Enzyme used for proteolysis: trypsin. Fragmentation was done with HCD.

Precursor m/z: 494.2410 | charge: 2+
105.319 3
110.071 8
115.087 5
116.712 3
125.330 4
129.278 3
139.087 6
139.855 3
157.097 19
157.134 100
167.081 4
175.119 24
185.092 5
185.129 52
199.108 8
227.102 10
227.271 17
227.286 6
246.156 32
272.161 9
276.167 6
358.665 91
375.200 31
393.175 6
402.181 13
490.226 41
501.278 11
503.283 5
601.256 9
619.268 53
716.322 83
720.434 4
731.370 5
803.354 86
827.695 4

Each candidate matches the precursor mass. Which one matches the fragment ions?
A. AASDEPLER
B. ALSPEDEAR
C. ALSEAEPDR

B = ALSPEDEAR. Series b and y, matched ions: 1 for A, 11 for B and 7 for C.

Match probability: 99%
Fragment annotation:
175.119	y1
246.156	y2
375.200	y3
490.226	y4
619.268	y5
716.322	y6
358.665	y6(2+)
803.354	y7
402.181	y7(2+)
185.129	b2
272.161	b3
601.256	y5-H2O
393.175	y7-H2O(2+)
157.134	a2
157.097	SP-CO internal
167.081	SP-H2O internal
185.092	SP internal
199.108	PE-CO internal
227.102	PE internal